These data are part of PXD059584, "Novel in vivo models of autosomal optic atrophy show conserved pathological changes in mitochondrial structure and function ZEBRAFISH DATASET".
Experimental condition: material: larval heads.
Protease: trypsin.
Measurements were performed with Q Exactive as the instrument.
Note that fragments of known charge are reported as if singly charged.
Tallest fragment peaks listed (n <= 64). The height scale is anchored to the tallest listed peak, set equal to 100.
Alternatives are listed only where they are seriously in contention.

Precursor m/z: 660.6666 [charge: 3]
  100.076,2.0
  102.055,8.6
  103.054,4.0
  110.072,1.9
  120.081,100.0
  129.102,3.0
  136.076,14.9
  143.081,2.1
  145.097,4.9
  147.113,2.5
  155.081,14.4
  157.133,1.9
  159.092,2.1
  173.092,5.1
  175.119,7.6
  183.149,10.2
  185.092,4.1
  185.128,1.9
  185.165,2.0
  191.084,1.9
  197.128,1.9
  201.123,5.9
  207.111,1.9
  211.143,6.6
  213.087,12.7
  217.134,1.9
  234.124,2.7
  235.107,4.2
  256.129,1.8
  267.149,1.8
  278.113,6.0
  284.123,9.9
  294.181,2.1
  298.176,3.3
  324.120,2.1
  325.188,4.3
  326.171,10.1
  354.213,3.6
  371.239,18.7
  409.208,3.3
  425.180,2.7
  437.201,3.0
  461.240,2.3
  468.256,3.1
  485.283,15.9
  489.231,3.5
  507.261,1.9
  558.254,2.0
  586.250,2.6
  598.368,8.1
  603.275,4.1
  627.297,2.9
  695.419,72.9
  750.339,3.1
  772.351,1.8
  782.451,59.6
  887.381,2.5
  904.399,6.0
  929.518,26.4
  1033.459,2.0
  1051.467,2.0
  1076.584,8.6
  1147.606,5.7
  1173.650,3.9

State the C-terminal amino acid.
R, arginine.

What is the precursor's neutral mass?
With 1.00728 as the proton mass, (m/z − 1.00728) × 3 = 1978.978 Da.

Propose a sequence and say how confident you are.
ATEPDIYNFFSPLNPVR
Confidence in the match: 0.99
Other possibilities: none

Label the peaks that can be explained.
immonium E (102.06) | immonium F (120.08) | immonium Y (136.08) | a2 (145.10) | b2-H2O (155.08) | b2 (173.09) | y1 (175.12) | internal-PL-CO (183.15) | internal-SP (185.09) | internal-PV (197.13) | internal-FS-CO (207.11) | internal-PL (211.14) | internal-PD (213.09) | internal-FS (235.11) | internal-YN (278.11) | b3-H2O (284.12) | internal-SPL (298.18) | internal-PLN (325.19) | internal-PDI (326.17) | y3-NH3 (354.21) | y3 (371.24) | internal-YNF (425.18) | y4-NH3 (468.26) | y4 (485.28) | internal-PDIY (489.23) | y5 (598.37) | internal-PDIYN (603.28) | b6 (627.30) | y6 (695.42) | internal-PDIYNF (750.34) | b7-H2O (772.35) | y7 (782.45) | b8-NH3 (887.38) | b8 (904.40) | y8 (929.52) | b9-H2O (1033.46) | b9 (1051.47) | y9 (1076.58)

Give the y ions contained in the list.
y1, y3, y4, y5, y6, y7, y8 and y9.

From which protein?
Heterogeneous nuclear ribonucleoprotein H1,-like (hnrnph1l, F1QFJ8), residues 265 to 281.